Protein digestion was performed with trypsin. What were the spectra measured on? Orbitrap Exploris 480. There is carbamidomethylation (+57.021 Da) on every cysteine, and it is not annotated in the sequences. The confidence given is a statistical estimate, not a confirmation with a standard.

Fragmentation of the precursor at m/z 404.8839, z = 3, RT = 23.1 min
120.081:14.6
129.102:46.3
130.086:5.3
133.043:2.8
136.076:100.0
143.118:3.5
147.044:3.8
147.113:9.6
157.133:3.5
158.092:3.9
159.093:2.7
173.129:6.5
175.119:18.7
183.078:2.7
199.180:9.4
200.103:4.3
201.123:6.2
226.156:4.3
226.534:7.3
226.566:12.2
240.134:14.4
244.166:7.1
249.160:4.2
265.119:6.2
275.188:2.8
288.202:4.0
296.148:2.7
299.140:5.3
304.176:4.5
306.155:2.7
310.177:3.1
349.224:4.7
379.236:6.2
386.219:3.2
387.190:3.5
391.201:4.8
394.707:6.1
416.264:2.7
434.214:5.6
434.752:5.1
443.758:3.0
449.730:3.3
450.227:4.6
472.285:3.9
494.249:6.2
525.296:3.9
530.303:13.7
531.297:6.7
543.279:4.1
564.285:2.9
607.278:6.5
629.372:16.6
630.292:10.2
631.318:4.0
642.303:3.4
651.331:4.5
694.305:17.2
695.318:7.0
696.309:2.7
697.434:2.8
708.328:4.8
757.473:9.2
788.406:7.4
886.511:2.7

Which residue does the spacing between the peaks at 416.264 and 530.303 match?
The gap amounts to 114.039; the matching residue is asparagine (N) at residue mass 114.043.

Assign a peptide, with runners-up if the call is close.
YYEKVNQLR (prob. 99%)

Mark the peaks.
175.119 [y1 +R] | 288.202 [y2 +L] | 416.264 [y3 +Q] | 530.303 [y4 +N] | 629.372 [y5 +V] | 757.473 [y6 +K] | 379.236 [y6++] | 886.511 [y7 +E] | 443.758 [y7++] | 525.296 [y8++ +Y] | 158.092 [y1-NH3] | 434.752 [y7-H2O++] | 299.140 [a2] | 136.076 [Imm-Y]